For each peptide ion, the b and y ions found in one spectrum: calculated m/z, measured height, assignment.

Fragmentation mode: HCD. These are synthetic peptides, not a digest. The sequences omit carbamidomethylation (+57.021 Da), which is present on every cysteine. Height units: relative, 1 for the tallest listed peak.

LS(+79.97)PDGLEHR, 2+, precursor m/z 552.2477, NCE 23
mass=412.206, height=1.00 = y7++
mass=823.406, height=0.66 = y7
mass=281.090, height=0.43 = b2
mass=611.326, height=0.24 = y5
mass=495.706, height=0.21 = y8++
mass=312.178, height=0.14 = y2
mass=441.220, height=0.10 = y3
mass=175.119, height=0.09 = y1
mass=726.353, height=0.09 = y6
mass=493.169, height=0.08 = b4

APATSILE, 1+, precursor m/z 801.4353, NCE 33
mass=341.182, height=1.00 = b4
mass=541.298, height=0.93 = b6
mass=428.214, height=0.81 = b5
mass=169.097, height=0.80 = b2
mass=240.134, height=0.56 = b3
mass=261.145, height=0.46 = y2
mass=654.382, height=0.34 = b7
mass=730.398, height=0.14 = y7
mass=562.308, height=0.07 = y5

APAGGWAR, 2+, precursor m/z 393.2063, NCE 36
mass=617.315, height=1.00 = y6
mass=546.278, height=0.58 = y5
mass=169.097, height=0.21 = b2
mass=175.119, height=0.17 = y1
mass=714.368, height=0.08 = y7
mass=489.257, height=0.06 = y4
mass=357.688, height=0.05 = y7++
mass=246.156, height=0.03 = y2
mass=432.235, height=0.02 = y3

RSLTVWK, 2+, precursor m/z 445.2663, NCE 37
mass=557.341, height=1.00 = b5
mass=458.272, height=0.73 = b4
mass=147.113, height=0.52 = y1
mass=333.192, height=0.27 = y2
mass=743.420, height=0.17 = b6
mass=357.224, height=0.09 = b3
mass=244.140, height=0.03 = b2
mass=372.214, height=0.03 = b6++
mass=432.261, height=0.01 = y3

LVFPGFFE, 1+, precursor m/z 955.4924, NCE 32
mass=596.271, height=1.00 = y5
mass=743.340, height=0.28 = y6
mass=295.129, height=0.16 = y2
mass=213.160, height=0.14 = b2
mass=442.197, height=0.06 = y3
mass=514.302, height=0.06 = b5
mass=360.228, height=0.04 = b3
mass=661.371, height=0.04 = b6
mass=499.219, height=0.03 = y4

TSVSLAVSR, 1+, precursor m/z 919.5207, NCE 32
mass=175.119, height=1.00 = y1
mass=559.309, height=0.43 = b6
mass=375.187, height=0.32 = b4
mass=262.151, height=0.20 = y2
mass=488.271, height=0.19 = b5
mass=361.219, height=0.16 = y3
mass=432.257, height=0.16 = y4
mass=545.341, height=0.15 = y5
mass=731.441, height=0.14 = y7
mass=658.377, height=0.12 = b7
mass=288.155, height=0.11 = b3
mass=818.473, height=0.08 = y8
mass=632.373, height=0.07 = y6

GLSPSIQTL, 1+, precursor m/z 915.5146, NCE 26
mass=658.377, height=1.00 = y6
mass=555.314, height=0.28 = b6
mass=683.372, height=0.26 = b7
mass=745.409, height=0.25 = y7
mass=361.208, height=0.17 = y3
mass=784.420, height=0.17 = b8
mass=474.292, height=0.05 = y4

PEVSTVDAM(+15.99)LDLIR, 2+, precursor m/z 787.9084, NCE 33
mass=227.103, height=1.00 = b2
mass=326.171, height=0.32 = b3
mass=962.498, height=0.18 = y8
mass=1249.646, height=0.17 = y11
mass=401.287, height=0.16 = y3
mass=175.119, height=0.13 = y1
mass=847.471, height=0.11 = y7
mass=1061.566, height=0.10 = y9
mass=1162.614, height=0.08 = y10
mass=1348.714, height=0.08 = y12
mass=413.203, height=0.07 = b4
mass=516.314, height=0.04 = y4
mass=629.398, height=0.04 = y5
mass=288.203, height=0.03 = y2
mass=514.251, height=0.03 = b5
mass=776.433, height=0.03 = y6
mass=728.346, height=0.02 = b7
mass=1477.757, height=0.02 = y13

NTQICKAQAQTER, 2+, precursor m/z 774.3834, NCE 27
mass=1091.526, height=1.00 = y9
mass=803.401, height=0.61 = y7
mass=666.838, height=0.49 = y11++
mass=1204.610, height=0.46 = y10
mass=344.156, height=0.41 = b3
mass=717.362, height=0.35 = y12++
mass=457.241, height=0.32 = b4
mass=931.496, height=0.30 = y8
mass=732.363, height=0.29 = y6
mass=604.305, height=0.24 = y5
mass=816.403, height=0.15 = b7
mass=602.809, height=0.14 = y10++
mass=405.209, height=0.13 = y3
mass=1332.669, height=0.13 = y11
mass=175.119, height=0.10 = y1
mass=216.098, height=0.10 = b2
mass=533.268, height=0.10 = y4
mass=944.462, height=0.10 = b8
mass=546.267, height=0.08 = y9++
mass=1373.648, height=0.08 = b12
mass=617.271, height=0.07 = b5
mass=745.366, height=0.04 = b6
mass=1015.499, height=0.04 = b9
mass=1143.557, height=0.04 = b10

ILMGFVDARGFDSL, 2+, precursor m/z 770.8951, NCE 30
mass=227.175, height=1.00 = b2
mass=1183.574, height=0.75 = y11
mass=1314.615, height=0.71 = y12
mass=880.416, height=0.46 = y8
mass=979.484, height=0.44 = y9
mass=765.389, height=0.43 = y7
mass=1126.553, height=0.20 = y10
mass=219.134, height=0.09 = y2
mass=1427.699, height=0.08 = y13
mass=415.237, height=0.05 = b4
mass=694.352, height=0.05 = y6
mass=132.102, height=0.04 = y1
mass=657.811, height=0.04 = y12++
mass=358.216, height=0.03 = b3
mass=562.306, height=0.03 = b5
mass=1322.656, height=0.03 = b12
mass=334.161, height=0.02 = y3
mass=563.780, height=0.02 = y10++
mass=1003.539, height=0.02 = b9
mass=1207.629, height=0.02 = b11
mass=481.229, height=0.01 = y4